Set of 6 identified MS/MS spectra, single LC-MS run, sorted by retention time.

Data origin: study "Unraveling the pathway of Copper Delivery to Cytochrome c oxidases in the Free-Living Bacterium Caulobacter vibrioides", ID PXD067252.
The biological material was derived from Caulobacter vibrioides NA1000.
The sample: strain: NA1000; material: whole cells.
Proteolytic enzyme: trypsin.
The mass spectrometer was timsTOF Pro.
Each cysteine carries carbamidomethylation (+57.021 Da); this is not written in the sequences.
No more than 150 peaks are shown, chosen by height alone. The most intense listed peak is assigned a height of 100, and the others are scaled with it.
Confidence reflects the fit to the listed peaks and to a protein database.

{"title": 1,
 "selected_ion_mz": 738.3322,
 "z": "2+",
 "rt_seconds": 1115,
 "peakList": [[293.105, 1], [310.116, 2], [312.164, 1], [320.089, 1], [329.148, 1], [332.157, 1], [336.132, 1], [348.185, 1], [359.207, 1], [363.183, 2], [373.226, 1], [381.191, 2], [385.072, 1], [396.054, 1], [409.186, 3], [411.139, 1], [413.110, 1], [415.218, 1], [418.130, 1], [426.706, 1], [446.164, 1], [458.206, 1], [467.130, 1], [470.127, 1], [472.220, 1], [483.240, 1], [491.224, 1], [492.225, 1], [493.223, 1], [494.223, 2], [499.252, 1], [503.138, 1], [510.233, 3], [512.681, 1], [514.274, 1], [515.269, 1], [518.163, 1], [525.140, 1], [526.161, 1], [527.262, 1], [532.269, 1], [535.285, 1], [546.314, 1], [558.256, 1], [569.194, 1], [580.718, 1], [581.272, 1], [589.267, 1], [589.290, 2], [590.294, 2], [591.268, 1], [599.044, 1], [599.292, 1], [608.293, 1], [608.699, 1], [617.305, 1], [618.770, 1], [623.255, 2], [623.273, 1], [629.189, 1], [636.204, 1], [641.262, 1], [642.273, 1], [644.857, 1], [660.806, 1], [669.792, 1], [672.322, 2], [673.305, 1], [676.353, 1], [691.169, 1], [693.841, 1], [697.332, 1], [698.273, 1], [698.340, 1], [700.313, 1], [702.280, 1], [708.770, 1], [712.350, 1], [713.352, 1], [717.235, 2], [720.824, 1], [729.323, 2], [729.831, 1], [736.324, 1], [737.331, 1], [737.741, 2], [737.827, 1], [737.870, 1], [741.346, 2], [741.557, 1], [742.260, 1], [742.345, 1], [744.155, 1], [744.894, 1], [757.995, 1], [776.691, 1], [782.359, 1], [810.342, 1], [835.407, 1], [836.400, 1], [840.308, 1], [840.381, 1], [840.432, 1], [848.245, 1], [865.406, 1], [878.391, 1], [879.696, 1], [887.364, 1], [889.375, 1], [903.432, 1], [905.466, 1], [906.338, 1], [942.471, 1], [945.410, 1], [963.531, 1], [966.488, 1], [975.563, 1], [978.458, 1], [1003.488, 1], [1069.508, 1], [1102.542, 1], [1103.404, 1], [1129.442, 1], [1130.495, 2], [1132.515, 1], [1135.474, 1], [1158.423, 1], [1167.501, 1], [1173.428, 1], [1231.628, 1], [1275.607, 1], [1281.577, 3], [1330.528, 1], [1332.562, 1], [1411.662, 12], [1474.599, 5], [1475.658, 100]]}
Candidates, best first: {"HGDVTMVM[+15.9949]GPSGSGK": 0.90}
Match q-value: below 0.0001
Order not shown by the fragments: P10-S11, G12-K15
Matched peaks:
m/z 348.19: y4
m/z 532.27: y6 +PS
m/z 589.29: y7 +G
m/z 736.32: y8 +M[+15.9949]
m/z 835.41: y9 +V
m/z 1281.58: y13
m/z 669.79: y14 2+ +G
m/z 310.12: b3 +HGD
m/z 409.19: b4 +V
m/z 510.23: b5 +T
m/z 641.26: b6 +M
m/z 887.36: b8 +VM[+15.9949]
m/z 1003.49: y11-CH4SO
m/z 660.81: y14-H2O 2+
m/z 623.26: b6-H2O
m/z 1167.50: b12-H2O
m/z 729.32: precursor-H2O 2+
m/z 1475.66: precursor
m/z 729.83: precursor-H2O 2+ isotope

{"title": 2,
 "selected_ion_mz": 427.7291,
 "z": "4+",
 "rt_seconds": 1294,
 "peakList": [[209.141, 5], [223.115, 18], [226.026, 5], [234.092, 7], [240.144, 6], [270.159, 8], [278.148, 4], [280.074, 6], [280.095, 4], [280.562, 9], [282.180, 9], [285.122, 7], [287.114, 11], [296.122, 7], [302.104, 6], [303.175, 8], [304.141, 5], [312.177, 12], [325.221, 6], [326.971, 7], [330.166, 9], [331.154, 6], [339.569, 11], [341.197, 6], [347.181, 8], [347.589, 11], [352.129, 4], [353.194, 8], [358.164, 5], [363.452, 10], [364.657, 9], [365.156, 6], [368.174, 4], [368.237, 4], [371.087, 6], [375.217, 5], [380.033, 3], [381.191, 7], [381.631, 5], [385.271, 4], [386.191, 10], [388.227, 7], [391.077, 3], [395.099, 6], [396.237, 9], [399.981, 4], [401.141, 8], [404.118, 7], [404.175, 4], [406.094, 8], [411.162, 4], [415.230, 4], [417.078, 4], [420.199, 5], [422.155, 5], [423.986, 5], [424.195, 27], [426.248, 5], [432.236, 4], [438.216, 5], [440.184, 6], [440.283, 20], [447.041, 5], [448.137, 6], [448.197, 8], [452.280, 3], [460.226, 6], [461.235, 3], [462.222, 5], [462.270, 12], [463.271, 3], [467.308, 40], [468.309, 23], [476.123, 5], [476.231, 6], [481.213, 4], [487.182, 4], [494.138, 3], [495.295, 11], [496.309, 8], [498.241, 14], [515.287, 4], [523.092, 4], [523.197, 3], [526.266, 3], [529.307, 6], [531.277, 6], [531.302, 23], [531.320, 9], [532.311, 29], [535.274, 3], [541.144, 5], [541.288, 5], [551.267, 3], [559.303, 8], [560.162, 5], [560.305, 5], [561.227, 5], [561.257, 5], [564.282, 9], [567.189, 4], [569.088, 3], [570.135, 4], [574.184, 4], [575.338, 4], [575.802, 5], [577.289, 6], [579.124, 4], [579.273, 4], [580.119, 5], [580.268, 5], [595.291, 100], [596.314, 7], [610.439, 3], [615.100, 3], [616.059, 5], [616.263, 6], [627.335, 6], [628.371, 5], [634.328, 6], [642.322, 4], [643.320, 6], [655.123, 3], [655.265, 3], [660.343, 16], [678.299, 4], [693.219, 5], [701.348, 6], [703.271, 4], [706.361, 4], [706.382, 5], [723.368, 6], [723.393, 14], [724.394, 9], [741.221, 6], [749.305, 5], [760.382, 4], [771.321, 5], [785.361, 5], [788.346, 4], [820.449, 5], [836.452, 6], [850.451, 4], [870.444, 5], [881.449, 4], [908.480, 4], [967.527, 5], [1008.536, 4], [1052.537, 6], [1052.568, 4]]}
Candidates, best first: {"M[+15.9949]RVGVPSEIKPGEHR": 0.99}
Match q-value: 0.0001
Order not shown by the fragments: M1-R2, V3-G4, S7-I9, G12-E13, H14-R15
Matched peaks:
m/z 312.18: y2 +HR
m/z 498.24: y4 +GE
m/z 595.29: y5 +P
m/z 723.39: y6 +K
m/z 1052.54: y9 +SEI
m/z 304.14: b2 +M[+15.9949]R
m/z 460.23: b4 +VG
m/z 559.30: b5 +V
m/z 424.20: y3-NH3
m/z 481.21: y4-NH3
m/z 577.29: y5-H2O
m/z 706.36: y6-NH3
m/z 353.19: y6-H2O 2+
m/z 240.14: b2-CH4SO
m/z 287.11: b2-NH3
m/z 386.19: b3-NH3
m/z 396.24: b4-CH4SO
m/z 541.29: b5-H2O
m/z 375.22: a3
m/z 432.24: a4
m/z 531.30: a5
m/z 330.17: internal-SEI
m/z 560.31: b5 isotope
m/z 724.39: y6 isotope

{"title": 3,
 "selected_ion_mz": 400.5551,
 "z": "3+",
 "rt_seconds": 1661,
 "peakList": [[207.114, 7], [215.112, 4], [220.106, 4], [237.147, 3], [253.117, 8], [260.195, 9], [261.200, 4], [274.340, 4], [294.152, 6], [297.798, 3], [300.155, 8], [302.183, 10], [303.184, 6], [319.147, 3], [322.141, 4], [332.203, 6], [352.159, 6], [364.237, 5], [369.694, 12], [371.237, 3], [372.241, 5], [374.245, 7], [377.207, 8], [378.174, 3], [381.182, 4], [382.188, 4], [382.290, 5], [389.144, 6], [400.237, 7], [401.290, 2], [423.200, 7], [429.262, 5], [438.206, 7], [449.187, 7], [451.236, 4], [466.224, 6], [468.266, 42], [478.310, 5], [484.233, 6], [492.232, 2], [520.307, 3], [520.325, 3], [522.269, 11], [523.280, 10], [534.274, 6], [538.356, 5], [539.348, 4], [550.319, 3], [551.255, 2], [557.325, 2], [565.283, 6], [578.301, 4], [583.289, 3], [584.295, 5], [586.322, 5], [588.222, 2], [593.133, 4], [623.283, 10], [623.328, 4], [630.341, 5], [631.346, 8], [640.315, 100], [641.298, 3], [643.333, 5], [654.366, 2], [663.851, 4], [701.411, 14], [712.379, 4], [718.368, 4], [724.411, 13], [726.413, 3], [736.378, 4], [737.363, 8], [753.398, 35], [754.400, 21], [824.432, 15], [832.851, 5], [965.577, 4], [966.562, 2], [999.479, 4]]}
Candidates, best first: {"VLYAIGDVHGR": 0.99}
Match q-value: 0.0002
Order not shown by the fragments: V1-Y3, V8-R11
Matched peaks:
m/z 468.27: y4
m/z 583.29: y5 +D
m/z 640.32: y6 +G
m/z 753.40: y7 +I
m/z 377.21: y7 2+
m/z 824.43: y8 +A
m/z 215.11: y2-NH3
m/z 451.24: y4-NH3
m/z 565.28: y5-H2O
m/z 623.28: y6-NH3
m/z 736.38: y7-NH3
m/z 294.15: internal-VHG
m/z 352.16: internal-DVH
m/z 754.40: y7 isotope

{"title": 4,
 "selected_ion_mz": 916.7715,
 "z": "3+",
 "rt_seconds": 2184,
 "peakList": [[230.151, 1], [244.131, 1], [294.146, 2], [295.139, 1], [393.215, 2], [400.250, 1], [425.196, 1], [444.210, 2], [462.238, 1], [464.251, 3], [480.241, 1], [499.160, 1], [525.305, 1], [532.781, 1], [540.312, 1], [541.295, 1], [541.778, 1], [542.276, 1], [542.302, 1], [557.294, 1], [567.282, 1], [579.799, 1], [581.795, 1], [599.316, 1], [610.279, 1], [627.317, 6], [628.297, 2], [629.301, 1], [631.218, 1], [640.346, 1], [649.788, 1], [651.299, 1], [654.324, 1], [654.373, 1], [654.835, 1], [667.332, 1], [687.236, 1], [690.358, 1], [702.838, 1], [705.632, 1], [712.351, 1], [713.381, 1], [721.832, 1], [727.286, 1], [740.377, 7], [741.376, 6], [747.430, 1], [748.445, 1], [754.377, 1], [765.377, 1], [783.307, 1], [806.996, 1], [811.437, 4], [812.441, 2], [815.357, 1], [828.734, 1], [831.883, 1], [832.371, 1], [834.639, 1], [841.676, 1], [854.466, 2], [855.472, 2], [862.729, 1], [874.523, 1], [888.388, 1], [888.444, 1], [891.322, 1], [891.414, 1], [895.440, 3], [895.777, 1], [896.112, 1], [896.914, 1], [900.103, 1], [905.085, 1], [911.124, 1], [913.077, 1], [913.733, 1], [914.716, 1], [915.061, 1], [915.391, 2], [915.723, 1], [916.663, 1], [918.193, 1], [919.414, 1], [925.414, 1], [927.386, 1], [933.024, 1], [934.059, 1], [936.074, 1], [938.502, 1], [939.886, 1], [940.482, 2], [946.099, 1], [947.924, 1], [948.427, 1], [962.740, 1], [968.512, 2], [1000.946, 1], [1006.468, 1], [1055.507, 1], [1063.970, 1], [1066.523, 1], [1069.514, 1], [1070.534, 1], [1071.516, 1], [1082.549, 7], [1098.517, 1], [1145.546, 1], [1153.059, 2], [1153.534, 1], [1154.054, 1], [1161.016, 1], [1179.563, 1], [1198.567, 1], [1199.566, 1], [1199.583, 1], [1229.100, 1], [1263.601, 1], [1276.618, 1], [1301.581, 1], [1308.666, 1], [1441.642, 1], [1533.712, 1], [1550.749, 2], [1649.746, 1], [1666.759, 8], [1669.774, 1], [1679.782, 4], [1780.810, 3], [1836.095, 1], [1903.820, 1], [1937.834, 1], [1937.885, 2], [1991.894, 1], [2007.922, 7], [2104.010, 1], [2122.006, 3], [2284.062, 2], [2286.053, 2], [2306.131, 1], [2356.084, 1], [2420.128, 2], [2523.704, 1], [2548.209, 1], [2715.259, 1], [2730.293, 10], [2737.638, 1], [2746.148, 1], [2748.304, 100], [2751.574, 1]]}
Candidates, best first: {"AEKDPSILNNPQNEEEEALYAVM[+15.9949]K": 0.99}
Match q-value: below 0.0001
Order not shown by the fragments: A1-E2, P5-S6, P11-Q12, N13-E14, A18-L19
Matched peaks:
m/z 294.15: y2 +M[+15.9949]K
m/z 393.22: y3 +V
m/z 464.25: y4 +A
m/z 627.32: y5 +Y
m/z 811.44: y7 +AL
m/z 940.48: y8 +E
m/z 1069.51: y9 +E
m/z 1198.57: y10 +E
m/z 1441.64: y12 +NE
m/z 1666.76: y14 +PQ
m/z 1780.81: y15 +N
m/z 947.92: y16 2+ +N
m/z 2007.92: y17 +L
m/z 1153.06: y20 2+ +PSI
m/z 2420.13: y21 +D
m/z 2548.21: y22 +K
m/z 444.21: b4
m/z 628.30: b6 +PS
m/z 854.47: b8 +IL
m/z 968.51: b9 +N
m/z 1082.55: b10 +N
m/z 541.78: b10 2+
m/z 654.32: b12 2+ +PQ
m/z 1550.75: b14 +NE
m/z 1679.78: b15 +E
m/z 1937.89: b17 +EE
m/z 2122.01: b19 +AL
m/z 2356.08: b21 +YA
m/z 1301.58: b23 2+ +VM[+15.9949]
m/z 230.15: y2-CH4SO
m/z 462.24: y8-NH3 2+
m/z 1649.75: y14-NH3
m/z 610.28: b6-H2O
m/z 532.78: b10-H2O 2+
m/z 581.80: b11-NH3 2+
m/z 702.84: b13-NH3 2+
m/z 1533.71: b14-NH3
m/z 831.88: b15-NH3 2+
m/z 1991.89: b18-NH3
m/z 2104.01: b19-H2O
m/z 895.44: precursor-CH4SO 3+
m/z 2748.30: precursor
m/z 525.31: internal-PSILN
m/z 727.29: internal-PQNEEE
m/z 629.30: b6 isotope
m/z 812.44: y7 isotope
m/z 855.47: b8 isotope
m/z 895.78: precursor-CH4SO 3+ isotope
m/z 896.11: precursor-CH4SO 3+ 2nd isotope
m/z 948.43: y16 2+ isotope
m/z 1199.57: y10 isotope

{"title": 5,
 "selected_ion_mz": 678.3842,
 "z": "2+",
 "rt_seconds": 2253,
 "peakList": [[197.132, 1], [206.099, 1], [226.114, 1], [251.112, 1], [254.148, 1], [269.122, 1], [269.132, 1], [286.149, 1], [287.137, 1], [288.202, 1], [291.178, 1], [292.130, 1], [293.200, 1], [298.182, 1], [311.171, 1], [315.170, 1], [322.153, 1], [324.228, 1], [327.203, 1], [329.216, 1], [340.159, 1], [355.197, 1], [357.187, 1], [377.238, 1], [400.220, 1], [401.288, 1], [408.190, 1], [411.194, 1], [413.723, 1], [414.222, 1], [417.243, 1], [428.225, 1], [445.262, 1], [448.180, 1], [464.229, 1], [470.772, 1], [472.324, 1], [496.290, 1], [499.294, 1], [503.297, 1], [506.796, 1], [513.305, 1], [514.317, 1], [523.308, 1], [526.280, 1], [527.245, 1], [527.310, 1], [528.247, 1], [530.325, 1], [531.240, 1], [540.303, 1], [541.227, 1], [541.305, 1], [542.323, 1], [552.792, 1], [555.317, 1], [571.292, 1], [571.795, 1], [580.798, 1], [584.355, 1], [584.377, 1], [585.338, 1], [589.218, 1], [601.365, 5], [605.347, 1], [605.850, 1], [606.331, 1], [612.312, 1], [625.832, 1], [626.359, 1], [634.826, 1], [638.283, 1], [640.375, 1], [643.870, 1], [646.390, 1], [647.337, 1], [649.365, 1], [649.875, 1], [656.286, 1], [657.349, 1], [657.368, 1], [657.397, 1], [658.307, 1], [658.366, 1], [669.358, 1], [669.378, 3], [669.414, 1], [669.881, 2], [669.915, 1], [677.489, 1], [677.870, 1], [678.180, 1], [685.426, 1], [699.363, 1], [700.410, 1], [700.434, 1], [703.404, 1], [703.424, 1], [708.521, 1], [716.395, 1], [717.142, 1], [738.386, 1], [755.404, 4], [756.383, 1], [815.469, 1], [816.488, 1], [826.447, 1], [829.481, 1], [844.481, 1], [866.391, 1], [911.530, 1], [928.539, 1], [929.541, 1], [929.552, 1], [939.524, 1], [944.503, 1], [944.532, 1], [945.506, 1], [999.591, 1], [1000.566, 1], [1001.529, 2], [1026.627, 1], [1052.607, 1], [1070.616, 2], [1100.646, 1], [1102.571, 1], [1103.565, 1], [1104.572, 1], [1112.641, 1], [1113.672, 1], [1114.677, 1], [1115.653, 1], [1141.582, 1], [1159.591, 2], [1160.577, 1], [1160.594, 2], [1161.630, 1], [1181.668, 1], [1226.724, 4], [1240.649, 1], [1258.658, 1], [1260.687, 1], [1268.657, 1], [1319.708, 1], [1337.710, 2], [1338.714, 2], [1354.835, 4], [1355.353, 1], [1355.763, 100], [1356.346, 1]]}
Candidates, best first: {"ERAALVDALLER": 0.90}
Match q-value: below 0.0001
Order not shown by the fragments: none
Matched peaks:
m/z 417.24: y3 +LER
m/z 530.33: y4 +L
m/z 601.37: y5 +A
m/z 716.40: y6 +D
m/z 815.47: y7 +V
m/z 928.54: y8 +L
m/z 999.59: y9 +A
m/z 1070.62: y10 +A
m/z 1226.72: y11 +R
m/z 286.15: b2 +ER
m/z 357.19: b3 +A
m/z 428.23: b4 +A
m/z 640.38: b6 +LV
m/z 755.40: b7 +D
m/z 826.45: b8 +A
m/z 413.72: b8 2+
m/z 939.52: b9 +L
m/z 1052.61: b10 +L
m/z 1181.67: b11 +E
m/z 287.14: y2-NH3
m/z 400.22: y3-NH3
m/z 513.31: y4-NH3
m/z 699.36: y6-NH3
m/z 911.53: y8-NH3
m/z 527.31: y10-NH3 2+
m/z 605.35: y11-NH3 2+
m/z 269.12: b2-NH3
m/z 340.16: b3-NH3
m/z 411.19: b4-NH3
m/z 523.31: b5-H2O
m/z 738.39: b7-NH3
m/z 669.38: precursor-H2O 2+
m/z 1355.76: precursor
m/z 414.22: b8 2+ isotope
m/z 605.85: y11-NH3 2+ isotope
m/z 669.88: precursor-H2O 2+ isotope
m/z 929.54: y8 isotope

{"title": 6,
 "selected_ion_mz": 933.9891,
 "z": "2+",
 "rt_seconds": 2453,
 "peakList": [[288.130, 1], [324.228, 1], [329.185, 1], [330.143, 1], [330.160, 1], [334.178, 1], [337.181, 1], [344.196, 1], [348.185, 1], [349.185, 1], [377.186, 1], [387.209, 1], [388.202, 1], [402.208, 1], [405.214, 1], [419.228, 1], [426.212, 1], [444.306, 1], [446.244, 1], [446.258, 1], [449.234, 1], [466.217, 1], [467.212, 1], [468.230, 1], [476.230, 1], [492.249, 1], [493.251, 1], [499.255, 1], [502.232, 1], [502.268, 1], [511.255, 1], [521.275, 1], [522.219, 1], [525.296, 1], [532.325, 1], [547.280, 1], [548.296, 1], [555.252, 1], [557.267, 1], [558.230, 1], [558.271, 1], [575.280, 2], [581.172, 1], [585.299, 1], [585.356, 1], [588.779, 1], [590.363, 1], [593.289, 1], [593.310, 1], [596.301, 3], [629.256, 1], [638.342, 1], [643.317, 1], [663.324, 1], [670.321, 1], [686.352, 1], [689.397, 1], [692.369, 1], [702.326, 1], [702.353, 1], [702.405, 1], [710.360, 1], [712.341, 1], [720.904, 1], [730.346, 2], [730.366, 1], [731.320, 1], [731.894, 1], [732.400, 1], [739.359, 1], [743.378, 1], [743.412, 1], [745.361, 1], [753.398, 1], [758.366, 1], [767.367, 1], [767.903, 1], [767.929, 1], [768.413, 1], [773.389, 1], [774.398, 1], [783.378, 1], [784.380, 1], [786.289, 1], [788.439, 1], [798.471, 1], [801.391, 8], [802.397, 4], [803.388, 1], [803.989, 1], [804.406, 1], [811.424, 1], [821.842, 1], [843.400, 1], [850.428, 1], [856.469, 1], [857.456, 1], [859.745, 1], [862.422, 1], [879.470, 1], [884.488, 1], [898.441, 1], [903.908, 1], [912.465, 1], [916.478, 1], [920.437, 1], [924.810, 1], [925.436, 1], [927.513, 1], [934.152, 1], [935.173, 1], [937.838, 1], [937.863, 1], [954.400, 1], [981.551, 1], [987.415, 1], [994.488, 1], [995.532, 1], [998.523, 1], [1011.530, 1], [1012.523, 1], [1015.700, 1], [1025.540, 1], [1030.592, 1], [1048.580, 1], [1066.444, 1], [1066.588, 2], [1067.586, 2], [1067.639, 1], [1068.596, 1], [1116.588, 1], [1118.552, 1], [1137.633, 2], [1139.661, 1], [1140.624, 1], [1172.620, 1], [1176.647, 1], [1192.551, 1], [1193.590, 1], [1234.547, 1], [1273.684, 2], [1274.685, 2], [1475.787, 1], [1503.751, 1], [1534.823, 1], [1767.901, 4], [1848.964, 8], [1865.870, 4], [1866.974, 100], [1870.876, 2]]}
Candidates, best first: {"VFSASTHAPLLFFTSGGK": 0.90}
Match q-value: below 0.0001
Order not shown by the fragments: F2-S3, S15-K18
Matched peaks:
m/z 348.19: y4
m/z 449.23: y5 +T
m/z 596.30: y6 +F
m/z 743.38: y7 +F
m/z 856.47: y8 +L
m/z 1066.59: y10 +PL
m/z 1137.63: y11 +A
m/z 731.89: y14 2+ +STH
m/z 1767.90: y17 +FSA
m/z 334.18: b3 +VFS
m/z 405.21: b4 +A
m/z 492.25: b5 +S
m/z 593.29: b6 +T
m/z 730.35: b7 +H
m/z 801.39: b8 +A
m/z 898.44: b9 +P
m/z 1011.53: b10 +L
m/z 1048.58: y10-H2O
m/z 575.28: b6-H2O
m/z 712.34: b7-H2O
m/z 783.38: b8-H2O
m/z 702.35: a7
m/z 773.39: a8
m/z 1866.97: precursor
m/z 493.25: b5 isotope
m/z 732.40: y14 2+ isotope
m/z 774.40: a8 isotope
m/z 802.40: b8 isotope
m/z 1067.59: y10 isotope
m/z 1068.60: y10 2nd isotope